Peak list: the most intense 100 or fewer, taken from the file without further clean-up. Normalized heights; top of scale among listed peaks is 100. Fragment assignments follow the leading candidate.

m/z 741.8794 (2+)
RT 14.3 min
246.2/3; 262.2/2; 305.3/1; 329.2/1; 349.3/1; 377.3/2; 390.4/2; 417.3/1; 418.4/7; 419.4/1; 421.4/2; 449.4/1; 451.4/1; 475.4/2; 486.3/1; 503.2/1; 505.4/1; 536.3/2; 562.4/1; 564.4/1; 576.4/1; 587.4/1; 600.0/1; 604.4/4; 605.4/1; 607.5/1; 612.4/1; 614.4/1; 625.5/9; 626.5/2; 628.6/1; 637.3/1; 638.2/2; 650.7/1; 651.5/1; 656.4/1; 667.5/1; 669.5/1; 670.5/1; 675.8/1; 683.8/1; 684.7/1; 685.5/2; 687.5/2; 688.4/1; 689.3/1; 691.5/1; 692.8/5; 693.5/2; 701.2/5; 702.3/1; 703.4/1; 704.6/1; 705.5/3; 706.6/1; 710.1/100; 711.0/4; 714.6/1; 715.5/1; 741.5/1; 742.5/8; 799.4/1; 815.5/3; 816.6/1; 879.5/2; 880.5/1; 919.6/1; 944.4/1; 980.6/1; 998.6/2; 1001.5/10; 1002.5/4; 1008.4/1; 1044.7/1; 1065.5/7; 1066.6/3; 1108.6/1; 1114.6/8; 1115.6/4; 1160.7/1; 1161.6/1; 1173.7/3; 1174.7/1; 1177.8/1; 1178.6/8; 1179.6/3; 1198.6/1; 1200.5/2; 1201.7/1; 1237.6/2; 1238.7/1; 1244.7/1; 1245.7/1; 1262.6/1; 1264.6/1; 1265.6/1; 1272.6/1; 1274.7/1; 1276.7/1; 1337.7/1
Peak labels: 246.2 [y2], 418.4 [b1], 419.4 [b1 M+1], 1065.5 [y9], 1066.6 [y9 M+1]
Peptide matches:
  [+304.2054]-LGEQM[+15.9949]TQEAR (90%)
Molecular formula: C53[13C]7H103N18[15N]O22S
Monoisotopic mass: 1481.7451 Da
Matched intensity: 7%
Backbone bonds with an ion: 2 of 9
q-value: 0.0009
From protein: RCG56048 (Brpf1, A6IBQ0)
Position in protein: 1128-1137

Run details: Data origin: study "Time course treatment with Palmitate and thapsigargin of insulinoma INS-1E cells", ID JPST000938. This sample is of Rattus rattus origin. Experimental condition: material: INS-1E insulinoma cells; strain: INS-1E. Digestion was done with trypsin. Fragmentation: CID; instrument: LTQ Orbitrap Velos. Low-resolution MS/MS; allow 0.5 m/z on fragment masses.